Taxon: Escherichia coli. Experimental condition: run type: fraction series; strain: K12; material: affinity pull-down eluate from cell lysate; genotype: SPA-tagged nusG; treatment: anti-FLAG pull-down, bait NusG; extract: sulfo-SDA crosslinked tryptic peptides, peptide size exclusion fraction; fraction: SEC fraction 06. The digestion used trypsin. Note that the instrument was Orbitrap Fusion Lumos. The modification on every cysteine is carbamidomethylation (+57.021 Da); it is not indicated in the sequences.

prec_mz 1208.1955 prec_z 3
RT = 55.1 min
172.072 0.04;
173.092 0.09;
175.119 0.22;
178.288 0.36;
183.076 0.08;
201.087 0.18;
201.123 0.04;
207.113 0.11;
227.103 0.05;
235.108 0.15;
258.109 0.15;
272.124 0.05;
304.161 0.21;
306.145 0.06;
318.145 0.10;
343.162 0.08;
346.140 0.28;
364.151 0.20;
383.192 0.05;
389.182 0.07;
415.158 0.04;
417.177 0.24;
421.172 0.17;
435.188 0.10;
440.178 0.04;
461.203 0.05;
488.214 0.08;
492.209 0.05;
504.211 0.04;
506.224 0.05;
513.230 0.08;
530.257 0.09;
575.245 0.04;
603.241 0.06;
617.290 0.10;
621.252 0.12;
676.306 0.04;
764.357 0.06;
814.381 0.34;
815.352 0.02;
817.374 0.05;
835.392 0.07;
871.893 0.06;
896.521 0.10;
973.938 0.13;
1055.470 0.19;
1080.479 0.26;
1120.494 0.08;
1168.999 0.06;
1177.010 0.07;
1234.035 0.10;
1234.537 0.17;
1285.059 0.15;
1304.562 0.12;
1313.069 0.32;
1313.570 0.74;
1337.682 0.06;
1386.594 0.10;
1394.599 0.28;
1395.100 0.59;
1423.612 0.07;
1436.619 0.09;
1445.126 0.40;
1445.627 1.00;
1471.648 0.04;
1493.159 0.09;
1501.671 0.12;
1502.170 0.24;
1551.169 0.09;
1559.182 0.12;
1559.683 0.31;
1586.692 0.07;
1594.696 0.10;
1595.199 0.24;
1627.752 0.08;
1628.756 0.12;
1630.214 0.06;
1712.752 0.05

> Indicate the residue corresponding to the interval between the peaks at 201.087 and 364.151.
The gap is 163.064, which matches tyrosine (Y), residue mass 163.063.

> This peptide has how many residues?
31 amino acid residues.

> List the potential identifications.
EAYAADITYGTNNEYGFDYLRDNMAFSPEER
Assignment confidence: 99%

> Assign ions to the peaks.
175.12 = y1; 304.16 = y2; 530.26 = y4; 617.29 = y5; 764.36 = y6; 1080.48 = y9; 676.31 = y11 2+; 1627.75 = y13; 814.38 = y13 2+; 871.89 = y14 2+; 973.94 = y16 2+; 1177.01 = y19 2+; 1234.04 = y20 2+; 1313.07 = y22 2+; 1445.13 = y24 2+; 1501.67 = y25 2+; 1559.18 = y26 2+; 1594.70 = y27 2+; 1630.21 = y28 2+; 201.09 = b2; 364.15 = b3; 435.19 = b4; 506.22 = b5; 621.25 = b6; 1055.47 = b10; 1394.60 = b24 2+; 513.23 = y4-NH3; 1304.56 = y22-NH3 2+; 1436.62 = y24-NH3 2+; 1493.16 = y25-NH3 2+; 183.08 = b2-H2O; 346.14 = b3-H2O; 417.18 = b4-H2O; 488.21 = b5-H2O; 603.24 = b6-H2O; 817.37 = b8-H2O; 1586.69 = b28-H2O 2+; 173.09 = a2; 207.11 = AY-CO internal; 227.10 = PE internal; 235.11 = AY internal; 258.11 = AAD internal; 306.15 = AYA internal; 421.17 = YAAD internal; 461.20 = FSPE internal; 1234.54 = y20 2+ isotope; 1313.57 = y22 2+ isotope; 1395.10 = b24 2+ isotope; 1445.63 = y24 2+ isotope; 1502.17 = y25 2+ isotope; 1559.68 = y26 2+ isotope; 1595.20 = y27 2+ isotope; 1628.76 = y13 isotope

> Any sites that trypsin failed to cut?
1 missed, following R21.

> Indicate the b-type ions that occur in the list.
b2, b3, b4, b5, b6, b10 and b24.

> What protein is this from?
Protein translocase subunit SecA (secA, Q8X996), residues 168 to 198.

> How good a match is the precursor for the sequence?
The m/z calculates to 1208.1950, so the error is +0.4 ppm.